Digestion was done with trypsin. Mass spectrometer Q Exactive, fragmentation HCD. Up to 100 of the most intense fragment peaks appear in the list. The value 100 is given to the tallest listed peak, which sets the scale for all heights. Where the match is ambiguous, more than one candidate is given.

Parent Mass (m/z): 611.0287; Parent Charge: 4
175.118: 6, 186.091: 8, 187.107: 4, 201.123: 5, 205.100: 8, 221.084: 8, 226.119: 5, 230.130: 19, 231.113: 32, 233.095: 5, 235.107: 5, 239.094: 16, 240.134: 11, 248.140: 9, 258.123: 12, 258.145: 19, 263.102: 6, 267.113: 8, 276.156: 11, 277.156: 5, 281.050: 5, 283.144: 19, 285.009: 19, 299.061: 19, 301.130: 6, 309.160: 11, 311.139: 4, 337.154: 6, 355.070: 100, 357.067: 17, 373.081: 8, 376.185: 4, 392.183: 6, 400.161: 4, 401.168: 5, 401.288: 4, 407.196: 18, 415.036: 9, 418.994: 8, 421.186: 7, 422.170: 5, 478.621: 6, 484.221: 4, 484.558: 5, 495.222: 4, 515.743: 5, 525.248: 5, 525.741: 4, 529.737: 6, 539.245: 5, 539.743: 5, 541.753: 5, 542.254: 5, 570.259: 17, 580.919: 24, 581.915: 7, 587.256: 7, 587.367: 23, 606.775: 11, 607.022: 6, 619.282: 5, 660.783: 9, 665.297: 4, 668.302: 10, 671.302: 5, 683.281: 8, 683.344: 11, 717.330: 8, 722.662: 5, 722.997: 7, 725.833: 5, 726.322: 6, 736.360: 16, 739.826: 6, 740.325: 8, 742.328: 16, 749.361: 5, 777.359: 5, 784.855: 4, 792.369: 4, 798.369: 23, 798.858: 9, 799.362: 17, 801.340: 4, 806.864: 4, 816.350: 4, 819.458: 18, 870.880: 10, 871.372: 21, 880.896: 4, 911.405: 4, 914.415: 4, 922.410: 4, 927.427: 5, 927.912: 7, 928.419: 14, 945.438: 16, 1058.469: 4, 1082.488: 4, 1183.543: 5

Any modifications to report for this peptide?
Nope.

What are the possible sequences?
- QFYFDKEHYTHFDLYMEK	near certain, 99%

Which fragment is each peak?
ion	m/z
y2	276.156
y3	407.196
y4	570.259
y5	683.344
y6	798.369
y7	945.438
y8	1082.488
y8++	541.753
y9	1183.543
y11++	742.328
y11+++	495.222
y12++	806.864
y14++	928.419
y14+++	619.282
y15+++	668.302
y2-H2O	258.145
y7-H2O	927.427
y10-NH3++	665.297
b2-H2O	258.123
b3-H2O	421.186
b3-NH3	422.170
b5-H2O	683.281
b8-H2O++	539.245
b10-H2O++	671.302
b11-H2O++	739.826
b11-NH3++	740.325
b13-H2O++	870.880
b13-NH3++	871.372
b14-NH3++	927.912
a2	248.140
parent-NH3++++	606.775
internal-FDL	376.185
internal-DLY	392.183
internal-HFD	400.161
b8-H2O++ isotope	539.743
y8++ isotope	542.254
parent-NH3++++ isotope	607.022

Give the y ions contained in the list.
y2, y3, y4, y5, y6, y7, y8, y9, y11, y12, y14 and y15.

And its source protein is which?
Larval serum protein 1 alpha chain (Lsp1alpha, P11995), residues 61 to 78.

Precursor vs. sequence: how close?
Calculation gives m/z 611.0281, hence an error of +0.9 ppm.

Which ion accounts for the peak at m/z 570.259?
The peak at m/z 570.259 is y4: the last 4 residues (YMEK), charge 1+.